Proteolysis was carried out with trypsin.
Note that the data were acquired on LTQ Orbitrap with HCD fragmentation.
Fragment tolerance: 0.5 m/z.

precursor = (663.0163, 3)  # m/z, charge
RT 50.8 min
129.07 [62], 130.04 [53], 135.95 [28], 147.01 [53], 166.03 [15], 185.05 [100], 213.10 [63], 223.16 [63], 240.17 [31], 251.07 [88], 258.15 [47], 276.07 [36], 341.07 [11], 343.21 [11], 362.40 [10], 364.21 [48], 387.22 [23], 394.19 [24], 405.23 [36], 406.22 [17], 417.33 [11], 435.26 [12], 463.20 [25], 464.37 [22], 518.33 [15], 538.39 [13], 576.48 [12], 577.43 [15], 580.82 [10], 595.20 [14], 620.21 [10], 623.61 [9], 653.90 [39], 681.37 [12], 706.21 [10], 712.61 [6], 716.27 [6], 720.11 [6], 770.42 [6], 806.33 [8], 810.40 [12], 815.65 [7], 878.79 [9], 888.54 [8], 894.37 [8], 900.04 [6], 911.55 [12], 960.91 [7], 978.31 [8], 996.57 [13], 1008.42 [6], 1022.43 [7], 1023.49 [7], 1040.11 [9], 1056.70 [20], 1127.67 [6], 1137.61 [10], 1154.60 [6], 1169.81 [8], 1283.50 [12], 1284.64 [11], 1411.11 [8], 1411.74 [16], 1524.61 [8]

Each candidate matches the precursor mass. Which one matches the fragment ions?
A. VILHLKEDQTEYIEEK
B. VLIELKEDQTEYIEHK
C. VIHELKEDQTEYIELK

A

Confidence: very strong, 99%
Peak identities: 185.05 -> a2 | 213.10 -> b2 | 129.07 -> y1-18 | 147.01 -> y1 | 653.90 -> b11^2 | 405.23 -> y3 | 276.07 -> y2 | 135.95 -> immonium Y | 463.20 -> b4 | 1411.74 -> y11 | 518.33 -> y4 | 810.40 -> y6 | 435.26 -> a4 | 681.37 -> y5 | 576.48 -> b5 | 1283.50 -> y10 | 911.55 -> y7 | 417.33 -> b7^2 | 341.07 -> y5^2 | 1284.64 -> y10 M+1 | 580.82 -> b10-17^2 or b10-18^2 | 706.21 -> y11^2 | 1524.61 -> y12 | 894.37 -> y7-17 | 815.65 -> b7-18 | 1022.43 -> y8-17 | 1154.60 -> y9